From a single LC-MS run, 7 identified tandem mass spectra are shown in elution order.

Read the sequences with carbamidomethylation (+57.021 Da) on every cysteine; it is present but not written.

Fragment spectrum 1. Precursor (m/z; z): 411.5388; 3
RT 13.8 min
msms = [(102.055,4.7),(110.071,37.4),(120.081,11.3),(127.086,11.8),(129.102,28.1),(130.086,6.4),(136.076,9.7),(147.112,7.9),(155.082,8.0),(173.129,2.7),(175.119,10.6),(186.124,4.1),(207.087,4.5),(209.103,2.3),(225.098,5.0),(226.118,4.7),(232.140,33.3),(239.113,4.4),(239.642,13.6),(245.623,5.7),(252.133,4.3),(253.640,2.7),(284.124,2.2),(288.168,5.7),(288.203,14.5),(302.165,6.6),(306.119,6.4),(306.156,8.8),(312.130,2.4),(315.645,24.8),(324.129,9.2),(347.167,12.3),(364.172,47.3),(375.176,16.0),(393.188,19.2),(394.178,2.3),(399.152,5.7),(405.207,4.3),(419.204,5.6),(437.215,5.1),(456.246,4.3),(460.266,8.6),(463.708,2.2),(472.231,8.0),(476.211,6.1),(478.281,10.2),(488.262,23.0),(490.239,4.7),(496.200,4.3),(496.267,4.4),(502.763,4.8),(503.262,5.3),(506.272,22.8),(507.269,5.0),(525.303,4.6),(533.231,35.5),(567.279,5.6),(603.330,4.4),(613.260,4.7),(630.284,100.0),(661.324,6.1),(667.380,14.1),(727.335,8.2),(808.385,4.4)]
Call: PAHSLPPGEDGR (firm)
Peak annotations: 102.055 is E immonium, 110.071 is H immonium, 127.086 is PG-CO internal, 155.082 is PG internal, 175.119 is y1, 207.087 is HS-H2O internal, 209.103 is AH internal, 225.098 is HS internal, 232.140 is y2, 252.133 is PPG internal, 253.640 is b5++, 284.124 is PGE internal, 302.165 is b6++, 306.156 is b3, 315.645 is y6++, 347.167 is y3, 364.172 is y7++, 375.176 is b4-H2O, 393.188 is b4, 399.152 is PGED internal, 476.211 is y4, 478.281 is a5, 488.262 is b5-H2O, 496.200 is PPGED internal, 506.272 is b5, 507.269 is b5 isotope, 533.231 is y5, 603.330 is b6, 613.260 is y6-NH3, 630.284 is y6, 727.335 is y7

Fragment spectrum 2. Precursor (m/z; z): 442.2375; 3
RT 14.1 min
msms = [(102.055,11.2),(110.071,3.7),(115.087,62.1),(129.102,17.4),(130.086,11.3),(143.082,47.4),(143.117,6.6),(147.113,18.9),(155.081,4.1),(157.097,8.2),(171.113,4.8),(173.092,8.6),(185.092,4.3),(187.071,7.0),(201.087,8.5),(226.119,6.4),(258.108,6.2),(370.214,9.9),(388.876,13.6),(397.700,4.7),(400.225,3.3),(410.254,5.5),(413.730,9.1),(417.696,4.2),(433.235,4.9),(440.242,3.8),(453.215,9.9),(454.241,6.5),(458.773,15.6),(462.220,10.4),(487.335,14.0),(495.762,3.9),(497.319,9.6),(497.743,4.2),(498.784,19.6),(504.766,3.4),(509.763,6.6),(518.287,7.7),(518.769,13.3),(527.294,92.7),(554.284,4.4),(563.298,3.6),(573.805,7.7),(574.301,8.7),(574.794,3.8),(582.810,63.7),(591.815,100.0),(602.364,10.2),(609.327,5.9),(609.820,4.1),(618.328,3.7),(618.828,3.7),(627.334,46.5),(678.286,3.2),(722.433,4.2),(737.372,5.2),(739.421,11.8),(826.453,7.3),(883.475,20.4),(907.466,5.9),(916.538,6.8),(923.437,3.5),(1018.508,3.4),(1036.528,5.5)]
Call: AAEGLGSHDRAIK (firm)
Peak annotations: 102.055 is E immonium, 110.071 is H immonium, 115.087 is a2, 129.102 is y1-H2O, 130.086 is y1-NH3, 143.082 is b2, 143.117 is GL-CO internal, 147.113 is y1, 171.113 is GL internal, 173.092 is AE-CO internal, 187.071 is EG internal, 201.087 is AE internal, 258.108 is AEG internal, 370.214 is y6++, 413.730 is y7++, 433.235 is y8-H2O++, 487.335 is y4, 497.743 is b10++, 498.784 is y9++, 518.287 is y10-H2O++, 527.294 is y10++, 582.810 is y11-H2O++, 591.815 is y11++, 602.364 is y5, 618.328 is y12-H2O++, 618.828 is y12-H2O++ isotope, 627.334 is y12++, 739.421 is y6, 826.453 is y7, 883.475 is y8

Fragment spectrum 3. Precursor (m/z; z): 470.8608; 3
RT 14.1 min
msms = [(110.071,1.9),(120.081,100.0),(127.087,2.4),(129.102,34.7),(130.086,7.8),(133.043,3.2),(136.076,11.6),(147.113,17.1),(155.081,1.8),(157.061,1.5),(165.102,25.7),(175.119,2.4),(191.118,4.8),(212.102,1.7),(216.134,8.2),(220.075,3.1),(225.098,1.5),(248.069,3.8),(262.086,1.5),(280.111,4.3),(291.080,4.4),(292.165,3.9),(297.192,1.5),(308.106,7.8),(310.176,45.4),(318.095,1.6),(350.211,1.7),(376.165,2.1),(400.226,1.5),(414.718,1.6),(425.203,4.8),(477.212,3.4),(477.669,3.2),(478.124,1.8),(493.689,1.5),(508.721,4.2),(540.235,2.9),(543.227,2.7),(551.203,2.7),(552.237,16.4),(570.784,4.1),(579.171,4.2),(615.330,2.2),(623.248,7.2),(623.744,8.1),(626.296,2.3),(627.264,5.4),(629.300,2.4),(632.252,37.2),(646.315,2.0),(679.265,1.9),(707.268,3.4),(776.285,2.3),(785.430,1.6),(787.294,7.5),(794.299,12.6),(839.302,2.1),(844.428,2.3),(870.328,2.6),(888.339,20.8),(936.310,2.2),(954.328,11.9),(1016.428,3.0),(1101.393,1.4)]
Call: FCSKTCSDDYK (firm)
Peak annotations: 120.081 is F immonium, 129.102 is y1-H2O, 130.086 is y1-NH3, 133.043 is C(cam) immonium, 136.076 is Y immonium, 147.113 is y1, 216.134 is SK internal, 220.075 is CS-CO internal, 248.069 is CS internal, 262.086 is TC internal, 280.111 is a2, 292.165 is y2-H2O, 308.106 is b2, 310.176 is y2, 318.095 is SDD internal, 376.165 is CSK internal, 425.203 is y3, 477.212 is CSKT internal, 478.124 is CSDD internal, 493.689 is b8++, 508.721 is y8++, 540.235 is y4, 543.227 is y9-H2O++, 551.203 is b9++, 552.237 is y9++, 623.248 is y10-H2O++, 623.744 is y10-H2O++ isotope, 627.264 is y5, 632.252 is y10++, 787.294 is y6, 870.328 is y7-H2O, 888.339 is y7, 1016.428 is y8, 1101.393 is b9

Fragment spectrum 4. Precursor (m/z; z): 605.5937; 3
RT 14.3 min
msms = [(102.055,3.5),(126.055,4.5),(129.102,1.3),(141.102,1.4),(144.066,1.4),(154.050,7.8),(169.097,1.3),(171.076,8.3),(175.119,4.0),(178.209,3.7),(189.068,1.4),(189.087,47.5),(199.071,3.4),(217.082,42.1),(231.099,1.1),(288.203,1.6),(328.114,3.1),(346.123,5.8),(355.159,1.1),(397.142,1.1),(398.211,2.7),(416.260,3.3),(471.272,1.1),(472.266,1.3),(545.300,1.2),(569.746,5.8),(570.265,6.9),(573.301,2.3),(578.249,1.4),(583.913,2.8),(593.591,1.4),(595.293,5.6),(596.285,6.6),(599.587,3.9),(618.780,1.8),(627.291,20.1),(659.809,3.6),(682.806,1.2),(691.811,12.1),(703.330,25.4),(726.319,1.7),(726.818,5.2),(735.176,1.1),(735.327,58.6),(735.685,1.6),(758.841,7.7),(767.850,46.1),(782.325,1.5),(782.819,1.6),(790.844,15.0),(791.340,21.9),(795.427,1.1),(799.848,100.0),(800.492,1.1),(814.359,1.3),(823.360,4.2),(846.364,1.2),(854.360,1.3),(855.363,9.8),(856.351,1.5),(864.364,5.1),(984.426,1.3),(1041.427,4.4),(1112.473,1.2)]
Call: SEESENRQM(ox)M(diox)EQLR (good)
Peak annotations: 102.055 is E immonium, 175.119 is y1, 189.087 is a2, 199.071 is b2-H2O, 217.082 is b2, 288.203 is y2, 328.114 is b3-H2O, 346.123 is b3, 416.260 is y3, 545.300 is y4, 570.265 is y8++, 595.293 is y9-CH4SO++, 599.587 is p-H2O+++, 618.780 is y9-NH3++, 627.291 is y9++, 659.809 is y10-CH4SO++, 682.806 is y10-H2O++, 691.811 is y10++, 703.330 is y11-CH4SO++, 726.319 is y11-H2O++, 726.818 is y11-NH3++, 735.327 is y11++, 767.850 is y12-CH4SO++, 790.844 is y12-H2O++, 791.340 is y12-NH3++, 799.848 is y12++, 855.363 is y6, 864.364 is y13++

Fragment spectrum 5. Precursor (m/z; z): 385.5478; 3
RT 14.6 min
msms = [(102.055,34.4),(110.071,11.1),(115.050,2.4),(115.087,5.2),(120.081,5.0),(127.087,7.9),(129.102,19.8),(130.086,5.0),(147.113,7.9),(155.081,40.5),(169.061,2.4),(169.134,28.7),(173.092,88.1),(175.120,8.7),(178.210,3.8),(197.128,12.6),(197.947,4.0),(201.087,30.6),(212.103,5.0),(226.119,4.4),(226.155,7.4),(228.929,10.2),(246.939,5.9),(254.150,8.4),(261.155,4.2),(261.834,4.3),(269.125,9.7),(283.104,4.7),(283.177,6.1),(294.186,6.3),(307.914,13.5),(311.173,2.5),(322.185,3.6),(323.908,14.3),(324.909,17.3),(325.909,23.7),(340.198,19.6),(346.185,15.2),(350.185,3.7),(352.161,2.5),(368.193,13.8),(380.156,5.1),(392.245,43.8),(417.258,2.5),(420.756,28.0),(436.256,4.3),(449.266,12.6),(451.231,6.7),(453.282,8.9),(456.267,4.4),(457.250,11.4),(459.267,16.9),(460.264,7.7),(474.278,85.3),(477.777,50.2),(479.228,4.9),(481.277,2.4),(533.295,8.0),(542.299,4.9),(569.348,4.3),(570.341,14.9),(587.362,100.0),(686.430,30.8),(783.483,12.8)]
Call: AEGGGPVLGRNK (firm)
Peak annotations: 102.055 is E immonium, 115.050 is GG internal, 127.087 is GP-CO internal, 129.102 is y1-H2O, 130.086 is y1-NH3, 147.113 is y1, 155.081 is GP internal, 169.134 is PV-CO internal, 173.092 is a2, 197.128 is PV internal, 201.087 is b2, 212.103 is GGP internal, 254.150 is GPV internal, 261.155 is y2, 269.125 is GGGP internal, 294.186 is y5++, 311.173 is GGPV internal, 392.245 is y7++, 417.258 is y3, 420.756 is y8++, 449.266 is y9++, 456.267 is y4-H2O, 457.250 is y4-NH3, 474.278 is y4, 477.777 is y10++, 533.295 is y11-H2O++, 542.299 is y11++, 570.341 is y5-NH3, 587.362 is y5, 686.430 is y6, 783.483 is y7

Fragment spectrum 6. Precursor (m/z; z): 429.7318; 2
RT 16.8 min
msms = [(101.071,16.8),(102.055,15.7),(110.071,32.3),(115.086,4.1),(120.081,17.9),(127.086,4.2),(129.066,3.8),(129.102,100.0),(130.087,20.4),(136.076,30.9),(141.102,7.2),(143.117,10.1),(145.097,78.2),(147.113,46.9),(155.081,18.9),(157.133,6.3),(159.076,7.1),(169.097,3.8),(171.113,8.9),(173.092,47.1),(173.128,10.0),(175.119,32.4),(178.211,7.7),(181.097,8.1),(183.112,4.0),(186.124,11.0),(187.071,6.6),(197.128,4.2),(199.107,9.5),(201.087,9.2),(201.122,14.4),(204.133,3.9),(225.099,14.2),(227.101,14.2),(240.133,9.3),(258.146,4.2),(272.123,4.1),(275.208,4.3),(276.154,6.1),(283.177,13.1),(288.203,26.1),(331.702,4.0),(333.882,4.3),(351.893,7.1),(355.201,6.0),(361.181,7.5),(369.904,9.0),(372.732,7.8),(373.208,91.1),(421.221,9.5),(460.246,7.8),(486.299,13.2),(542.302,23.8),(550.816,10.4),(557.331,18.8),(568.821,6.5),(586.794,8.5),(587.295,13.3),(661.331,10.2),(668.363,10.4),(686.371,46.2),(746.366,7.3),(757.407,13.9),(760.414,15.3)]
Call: TAEALPEK (firm)
Peak annotations: 102.055 is E immonium, 129.102 is y1-H2O, 130.087 is y1-NH3, 145.097 is a2, 147.113 is y1, 155.081 is b2-H2O, 173.092 is b2, 199.107 is PE-CO internal, 201.087 is AE internal, 227.101 is PE internal, 258.146 is y2-H2O, 272.123 is AEA internal, 276.154 is y2, 355.201 is y3-H2O, 373.208 is y3, 421.221 is p-NH3++, 486.299 is y4, 557.331 is y5, 668.363 is y6-H2O, 686.371 is y6, 757.407 is y7

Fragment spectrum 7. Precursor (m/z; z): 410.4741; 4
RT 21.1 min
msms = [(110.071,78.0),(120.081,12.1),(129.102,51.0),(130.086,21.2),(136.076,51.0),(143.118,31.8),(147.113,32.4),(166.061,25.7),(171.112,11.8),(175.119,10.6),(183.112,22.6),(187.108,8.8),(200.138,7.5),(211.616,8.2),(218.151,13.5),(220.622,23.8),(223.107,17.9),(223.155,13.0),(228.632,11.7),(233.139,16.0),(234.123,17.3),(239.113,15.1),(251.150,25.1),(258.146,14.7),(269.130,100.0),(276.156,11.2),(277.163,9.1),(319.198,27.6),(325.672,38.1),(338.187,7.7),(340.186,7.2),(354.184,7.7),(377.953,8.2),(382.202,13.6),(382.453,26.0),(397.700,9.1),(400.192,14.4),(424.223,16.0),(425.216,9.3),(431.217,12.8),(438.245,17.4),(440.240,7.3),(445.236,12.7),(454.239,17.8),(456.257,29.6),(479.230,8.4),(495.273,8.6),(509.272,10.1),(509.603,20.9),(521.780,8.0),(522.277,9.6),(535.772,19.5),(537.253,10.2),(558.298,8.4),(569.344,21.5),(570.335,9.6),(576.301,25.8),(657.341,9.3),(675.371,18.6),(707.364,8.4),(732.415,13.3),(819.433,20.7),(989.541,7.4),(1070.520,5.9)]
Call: IHQRN(deam)GLSYLHTAK (firm)
Peak annotations: 110.071 is H immonium, 129.102 is y1-H2O, 130.086 is y1-NH3, 136.076 is Y immonium, 143.118 is GL-CO internal, 147.113 is y1, 171.112 is GL internal, 200.138 is y2-H2O, 218.151 is y2, 223.155 is a2, 228.632 is y4++, 233.139 is b2-H2O, 239.113 is HT internal, 251.150 is b2, 258.146 is GLS internal, 319.198 is y3, 325.672 is b5++, 354.184 is b6++, 382.202 is y13++++, 400.192 is QRN(deam) internal, 438.245 is y4-H2O, 445.236 is b8-H2O++, 454.239 is b8++, 456.257 is y4, 495.273 is y9++, 509.272 is y13+++, 535.772 is b9++, 537.253 is HQRN(deam) internal, 569.344 is y5, 707.364 is b6, 732.415 is y6, 819.433 is y7, 989.541 is y9, 1070.520 is b9

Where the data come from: Sample details: run type: standard; material: synthetic tryptic peptide pool. Fragmentation: HCD; instrument: Orbitrap Fusion ETD. These are synthetic peptides, not a digest.